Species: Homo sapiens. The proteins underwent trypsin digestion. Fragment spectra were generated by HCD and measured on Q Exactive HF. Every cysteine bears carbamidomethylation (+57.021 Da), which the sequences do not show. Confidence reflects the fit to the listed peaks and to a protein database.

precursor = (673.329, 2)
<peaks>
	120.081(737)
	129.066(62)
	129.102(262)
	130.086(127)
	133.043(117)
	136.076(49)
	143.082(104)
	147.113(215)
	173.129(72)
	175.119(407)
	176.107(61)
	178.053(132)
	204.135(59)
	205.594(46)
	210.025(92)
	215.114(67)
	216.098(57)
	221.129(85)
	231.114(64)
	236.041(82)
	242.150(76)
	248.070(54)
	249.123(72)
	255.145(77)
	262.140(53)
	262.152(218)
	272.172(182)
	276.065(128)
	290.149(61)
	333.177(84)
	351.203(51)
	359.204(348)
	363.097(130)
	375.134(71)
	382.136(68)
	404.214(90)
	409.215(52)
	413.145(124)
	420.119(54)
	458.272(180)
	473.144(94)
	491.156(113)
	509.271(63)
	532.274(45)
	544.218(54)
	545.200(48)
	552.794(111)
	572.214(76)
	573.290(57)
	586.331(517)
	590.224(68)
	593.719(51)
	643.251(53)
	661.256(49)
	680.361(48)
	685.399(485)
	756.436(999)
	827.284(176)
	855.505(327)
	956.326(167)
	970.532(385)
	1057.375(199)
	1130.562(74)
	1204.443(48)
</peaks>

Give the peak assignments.
b2: 129.07
imm C(cam): 133.04
y1: 175.12
b3: 216.10
internal SC: 248.07
y2-NH3: 255.15
y2: 272.17
internal CD: 276.07
y3: 359.20
internal SCD: 363.10
internal CDV: 375.13
internal GSCD: 420.12
y4: 458.27
b5-H2O: 473.14
b5: 491.16
b6-H2O: 572.21
y5: 586.33
b6: 590.22
b7-H2O: 643.25
b7: 661.26
y6: 685.40
y7: 756.44
y8: 855.51
y9: 970.53
y10: 1130.56

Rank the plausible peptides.
* AGSCDVAVQVSPR (99%)

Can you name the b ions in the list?
b2, b3, b5, b6 and b7.

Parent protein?
Zygote arrest protein 1 (ZAR1, Q86SH2), residues 101 to 113.

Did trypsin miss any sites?
No missed cleavages.